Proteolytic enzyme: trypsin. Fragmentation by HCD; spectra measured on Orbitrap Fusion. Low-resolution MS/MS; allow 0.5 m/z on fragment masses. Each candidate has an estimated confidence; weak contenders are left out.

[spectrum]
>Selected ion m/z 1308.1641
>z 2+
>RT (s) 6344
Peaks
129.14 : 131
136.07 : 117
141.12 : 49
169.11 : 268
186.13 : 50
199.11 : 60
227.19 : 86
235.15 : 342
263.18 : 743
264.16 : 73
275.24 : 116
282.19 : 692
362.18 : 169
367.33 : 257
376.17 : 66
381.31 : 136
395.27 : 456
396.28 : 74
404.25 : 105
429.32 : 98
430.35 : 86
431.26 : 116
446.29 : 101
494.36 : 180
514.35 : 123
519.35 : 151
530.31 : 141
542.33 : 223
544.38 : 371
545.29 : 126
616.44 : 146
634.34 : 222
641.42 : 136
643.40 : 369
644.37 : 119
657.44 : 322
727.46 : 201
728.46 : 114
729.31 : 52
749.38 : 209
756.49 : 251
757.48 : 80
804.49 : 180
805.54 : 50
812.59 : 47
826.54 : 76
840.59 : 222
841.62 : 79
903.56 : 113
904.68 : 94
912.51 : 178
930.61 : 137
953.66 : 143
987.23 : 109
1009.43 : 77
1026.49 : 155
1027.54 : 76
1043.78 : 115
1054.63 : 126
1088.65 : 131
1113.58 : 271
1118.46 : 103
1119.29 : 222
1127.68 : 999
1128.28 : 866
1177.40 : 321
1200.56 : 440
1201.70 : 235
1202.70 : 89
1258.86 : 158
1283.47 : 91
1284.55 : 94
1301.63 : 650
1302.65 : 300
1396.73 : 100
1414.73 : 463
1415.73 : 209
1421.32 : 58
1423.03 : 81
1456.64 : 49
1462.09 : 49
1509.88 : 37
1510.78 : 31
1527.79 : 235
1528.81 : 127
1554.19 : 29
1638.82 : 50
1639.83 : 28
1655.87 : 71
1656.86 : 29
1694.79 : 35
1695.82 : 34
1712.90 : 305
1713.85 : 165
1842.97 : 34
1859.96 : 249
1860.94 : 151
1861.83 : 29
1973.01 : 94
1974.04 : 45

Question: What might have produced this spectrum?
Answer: VYVPALIFGQLLTSSNYDDDEKK
Estimated probability: 0.99

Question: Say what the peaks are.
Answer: y1-H2O = 129.14 | immonium Y = 136.07 | a2 = 235.15 | b2 = 263.18 | y2 = 275.24 | b3 = 362.18 | y3 = 404.25 | a4 = 431.26 | y4 = 519.35 | b5 = 530.31 | y5-H2O = 616.44 | y5 = 634.34 | b6 = 643.40 | b6 iso1 = 644.37 | y6 = 749.38 | b7 = 756.49 | b7 iso1 = 757.48 | b8 = 903.56 | y7 = 912.51 | y16++ = 930.61 | y17++ = 987.23 | y8-NH3 = 1009.43 | y8 = 1026.49 | y8 iso1 = 1027.54 | y18++ = 1043.78 | b10 = 1088.65 | y9 = 1113.58 | y20++ = 1127.68 | y21++ = 1177.40 | y10 = 1200.56 | y22++ = 1258.86 | y11-NH3 = 1284.55 | y11 = 1301.63 | y11 iso1 = 1302.65 | y12-H2O = 1396.73 | y12 = 1414.73 | y12 iso1 = 1415.73 | y13-H2O = 1509.88 | y13 = 1527.79 | y13 iso1 = 1528.81 | y14-NH3 = 1638.82 | y14-NH3 iso1 = 1639.83 | y14 = 1655.87 | y14 iso1 = 1656.86 | y15-H2O = 1694.79 | y15 = 1712.90 | y15 iso1 = 1713.85 | y16-NH3 = 1842.97 | y16 = 1859.96 | y16 iso1 = 1860.94 | y17 = 1973.01 | y17 iso1 = 1974.04